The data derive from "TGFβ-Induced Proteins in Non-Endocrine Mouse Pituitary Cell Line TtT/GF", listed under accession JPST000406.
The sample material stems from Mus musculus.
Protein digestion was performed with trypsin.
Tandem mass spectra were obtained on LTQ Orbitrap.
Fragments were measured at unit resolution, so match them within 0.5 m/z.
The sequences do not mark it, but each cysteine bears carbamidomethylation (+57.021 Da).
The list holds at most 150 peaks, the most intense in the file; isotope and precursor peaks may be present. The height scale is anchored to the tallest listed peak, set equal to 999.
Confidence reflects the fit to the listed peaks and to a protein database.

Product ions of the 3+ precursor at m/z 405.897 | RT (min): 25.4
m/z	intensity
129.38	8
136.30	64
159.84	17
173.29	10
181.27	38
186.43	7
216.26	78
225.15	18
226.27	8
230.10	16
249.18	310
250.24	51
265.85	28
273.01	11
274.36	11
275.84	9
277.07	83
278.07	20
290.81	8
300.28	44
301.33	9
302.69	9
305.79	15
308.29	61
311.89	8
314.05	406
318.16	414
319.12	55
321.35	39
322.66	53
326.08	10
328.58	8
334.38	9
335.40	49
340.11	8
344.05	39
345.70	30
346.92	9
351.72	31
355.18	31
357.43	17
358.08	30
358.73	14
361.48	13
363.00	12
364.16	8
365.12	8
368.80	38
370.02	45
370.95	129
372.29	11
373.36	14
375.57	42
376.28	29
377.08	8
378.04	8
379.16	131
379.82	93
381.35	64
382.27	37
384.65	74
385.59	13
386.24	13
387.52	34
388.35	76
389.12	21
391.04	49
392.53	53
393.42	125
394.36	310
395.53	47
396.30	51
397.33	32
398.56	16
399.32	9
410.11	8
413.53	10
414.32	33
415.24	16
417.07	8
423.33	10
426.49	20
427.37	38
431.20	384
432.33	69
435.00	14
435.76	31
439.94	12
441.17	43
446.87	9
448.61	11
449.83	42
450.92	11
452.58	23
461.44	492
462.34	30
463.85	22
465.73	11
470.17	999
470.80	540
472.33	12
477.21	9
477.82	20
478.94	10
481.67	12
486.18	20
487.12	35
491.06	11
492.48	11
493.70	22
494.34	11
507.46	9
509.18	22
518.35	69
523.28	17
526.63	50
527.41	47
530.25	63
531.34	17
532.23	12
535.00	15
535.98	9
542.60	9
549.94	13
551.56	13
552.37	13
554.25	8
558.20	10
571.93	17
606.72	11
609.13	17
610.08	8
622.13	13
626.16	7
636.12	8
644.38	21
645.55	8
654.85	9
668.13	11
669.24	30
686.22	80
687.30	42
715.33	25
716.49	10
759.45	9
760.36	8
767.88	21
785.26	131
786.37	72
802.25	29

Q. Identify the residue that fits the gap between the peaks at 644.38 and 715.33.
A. The residue mass of alanine (A) is 71.04, which matches the gap of 70.95.

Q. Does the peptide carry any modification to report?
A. Modified: yes (a heavy SILAC label on R10).

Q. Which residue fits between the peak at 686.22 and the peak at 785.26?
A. Spacing 99.04 -> valine (V), residue mass 99.07.

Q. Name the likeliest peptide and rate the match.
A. YIHSANVLHR[Label:13C(6)]
How sure: confident

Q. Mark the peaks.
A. y8^2 at 470.17, y2 at 318.16, y8^3 at 314.05, y3 at 431.20, a2 at 249.18, b7 at 785.26, b7^2 at 393.42, b2 at 277.07, b6 at 686.22, b7 13C at 786.37, y3 13C at 432.33, y4 at 530.25, y5^2 at 322.66, b6 13C at 687.30, y6 at 715.33, y5 at 644.38, y4 13C at 531.34, y6 13C at 716.49, y5 13C at 645.55

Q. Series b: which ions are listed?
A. b2, b6 and b7.

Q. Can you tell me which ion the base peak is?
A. The annotation at m/z 470.17 is y8^2, which stands for the last 8 residues (HSANVLHR), charge 2+.

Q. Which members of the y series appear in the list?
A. y2, y3, y4, y5, y6 and y8.

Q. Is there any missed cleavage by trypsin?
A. No site was missed.